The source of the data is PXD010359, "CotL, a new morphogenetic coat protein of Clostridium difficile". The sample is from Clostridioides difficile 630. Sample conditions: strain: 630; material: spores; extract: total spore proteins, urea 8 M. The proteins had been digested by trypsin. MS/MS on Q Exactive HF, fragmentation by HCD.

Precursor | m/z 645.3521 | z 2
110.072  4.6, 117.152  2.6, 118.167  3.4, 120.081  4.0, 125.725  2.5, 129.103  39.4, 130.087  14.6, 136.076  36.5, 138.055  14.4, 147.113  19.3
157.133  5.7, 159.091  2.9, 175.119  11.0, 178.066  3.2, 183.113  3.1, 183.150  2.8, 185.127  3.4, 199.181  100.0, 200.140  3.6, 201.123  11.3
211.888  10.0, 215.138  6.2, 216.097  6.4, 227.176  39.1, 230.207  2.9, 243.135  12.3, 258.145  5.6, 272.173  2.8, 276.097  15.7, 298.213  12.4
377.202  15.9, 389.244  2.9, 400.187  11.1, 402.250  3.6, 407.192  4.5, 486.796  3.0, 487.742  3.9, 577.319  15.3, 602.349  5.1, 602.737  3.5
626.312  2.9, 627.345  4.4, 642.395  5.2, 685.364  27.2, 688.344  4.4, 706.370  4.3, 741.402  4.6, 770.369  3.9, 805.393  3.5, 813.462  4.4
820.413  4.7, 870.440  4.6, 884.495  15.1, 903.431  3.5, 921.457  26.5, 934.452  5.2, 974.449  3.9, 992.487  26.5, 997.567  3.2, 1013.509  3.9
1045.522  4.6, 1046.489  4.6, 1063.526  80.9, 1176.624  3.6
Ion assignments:
147.113,y1
377.202,y3
577.319,y5
706.370,y6
820.413,y7
921.457,y8
992.487,y9
1063.526,y10
1176.624,y11
227.176,b2
298.213,b3
129.103,y1-H2O
130.087,y1-NH3
258.145,y2-H2O
688.344,y6-H2O
903.431,y8-H2O
487.742,y9-H2O²⁺
1045.522,y10-H2O
1046.489,y10-NH3
199.181,a2
157.133,int IA-CO
183.113,int SL-H2O
185.127,int IA
201.123,int SL
215.138,int LT
216.097,int TN
Leading candidate: IIAATNESLTEK
Assignment confidence: 0.99
Modifications: none
Theoretical neutral mass: 1288.6874 Da
Mass error: +1.7 ppm
Share of listed intensity explained: 64%
Measured neutral mass: 1288.690 Da
Residues whose order the peaks leave open: S8-L9, T10-E11